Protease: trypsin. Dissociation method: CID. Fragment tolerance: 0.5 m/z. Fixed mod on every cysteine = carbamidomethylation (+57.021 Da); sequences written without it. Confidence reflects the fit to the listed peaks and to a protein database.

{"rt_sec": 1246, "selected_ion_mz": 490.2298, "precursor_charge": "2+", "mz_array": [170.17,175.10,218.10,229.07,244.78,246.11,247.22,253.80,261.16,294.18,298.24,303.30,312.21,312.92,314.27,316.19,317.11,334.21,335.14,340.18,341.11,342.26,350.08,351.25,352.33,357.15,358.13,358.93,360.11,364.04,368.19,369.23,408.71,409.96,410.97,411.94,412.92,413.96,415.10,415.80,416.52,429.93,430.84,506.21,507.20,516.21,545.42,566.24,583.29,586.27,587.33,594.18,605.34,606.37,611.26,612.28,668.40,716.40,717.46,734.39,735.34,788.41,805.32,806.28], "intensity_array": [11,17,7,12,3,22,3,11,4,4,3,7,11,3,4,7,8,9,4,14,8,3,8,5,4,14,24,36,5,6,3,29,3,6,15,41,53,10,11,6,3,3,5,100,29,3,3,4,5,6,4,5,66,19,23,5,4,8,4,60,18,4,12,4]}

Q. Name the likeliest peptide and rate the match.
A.
1) NMEVHGHR (secure, 99%)

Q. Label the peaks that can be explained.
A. 175.10 (y(1) +R); 312.21 (y(2) +H); 369.23 (y(3) +G); 506.21 (y(4) +H); 253.80 (y(4)^2+); 605.34 (y(5) +V); 734.39 (y(6) +E); 246.11 (b(2) +NM); 611.26 (b(5) +EVH); 668.40 (b(6) +G); 805.32 (b(7) +H); 294.18 (y(2)-18); 716.40 (y(6)-18); 358.93 (y(6)-18^2+); 229.07 (b(2)-17); 357.15 (b(3)-18); 358.13 (b(3)-17); 594.18 (b(5)-17); 788.41 (b(7)-17); 218.10 (a(2)); 583.29 (a(5)); 507.20 (y(4) isotope); 606.37 (y(5) isotope); 612.28 (b(5) isotope); 717.46 (y(6)-18 isotope); 735.34 (y(6) isotope); 806.28 (b(7) isotope)

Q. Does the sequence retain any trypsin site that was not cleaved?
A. No.